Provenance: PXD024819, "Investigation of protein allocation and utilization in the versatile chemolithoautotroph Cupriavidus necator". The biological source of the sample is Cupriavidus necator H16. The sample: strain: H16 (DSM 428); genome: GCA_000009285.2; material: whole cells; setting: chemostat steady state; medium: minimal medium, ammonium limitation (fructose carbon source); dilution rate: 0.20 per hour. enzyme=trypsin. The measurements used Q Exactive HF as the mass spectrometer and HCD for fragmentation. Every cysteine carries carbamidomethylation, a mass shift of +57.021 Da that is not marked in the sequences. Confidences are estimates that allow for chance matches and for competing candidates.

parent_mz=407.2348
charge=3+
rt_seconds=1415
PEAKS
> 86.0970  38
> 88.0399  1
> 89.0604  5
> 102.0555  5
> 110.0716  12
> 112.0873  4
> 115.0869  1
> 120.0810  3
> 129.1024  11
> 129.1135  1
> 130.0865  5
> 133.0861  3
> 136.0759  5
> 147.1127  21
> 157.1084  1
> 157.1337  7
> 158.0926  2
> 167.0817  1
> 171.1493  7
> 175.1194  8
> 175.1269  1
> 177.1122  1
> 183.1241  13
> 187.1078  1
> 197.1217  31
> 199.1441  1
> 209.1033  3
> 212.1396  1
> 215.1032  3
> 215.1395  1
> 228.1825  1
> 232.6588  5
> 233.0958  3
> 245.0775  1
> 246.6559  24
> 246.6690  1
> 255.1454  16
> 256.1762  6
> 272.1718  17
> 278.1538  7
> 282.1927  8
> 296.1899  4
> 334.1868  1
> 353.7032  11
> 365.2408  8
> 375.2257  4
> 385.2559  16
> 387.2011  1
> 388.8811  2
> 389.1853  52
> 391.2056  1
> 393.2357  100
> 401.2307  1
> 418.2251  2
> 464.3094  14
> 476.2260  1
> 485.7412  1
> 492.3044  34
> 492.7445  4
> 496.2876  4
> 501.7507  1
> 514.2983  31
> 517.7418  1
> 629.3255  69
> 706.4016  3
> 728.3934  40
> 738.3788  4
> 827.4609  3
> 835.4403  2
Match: RVHVVDELPR [0.99]
Mass error: -0.6 ppm; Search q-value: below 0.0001; Neutral mass: 1218.683 Da; Order not fixed by the main ion series: R1-V2
Assigned peaks:
86.0970  Imm-L/I
88.0399  Imm-D
102.0555  Imm-E
110.0716  Imm-H
112.0873  Imm-R-NH3
120.0810  b2-NH3^2
129.1135  a1
157.1084  y1-H2O
158.0926  y1-NH3
171.1493  int(VV-CO)
175.1194  y1
187.1078  int(VD-CO)
197.1217  b3^2
199.1441  int(VV)
215.1032  int(VD)
228.1825  a2
245.0775  int(DE)
246.6559  b4^2
255.1454  y2-NH3
256.1762  b2
272.1718  y2
296.1899  b5^2
353.7032  b6^2
365.2408  a3
375.2257  b3-H2O
385.2559  y3
393.2357  b3
401.2307  prec-H2O^3
418.2251  b7^2
464.3094  a4
492.3044  b4
496.2876  y4-H2O
514.2983  y4
629.3255  y5
706.4016  b6
728.3934  y6
827.4609  y7
835.4403  b7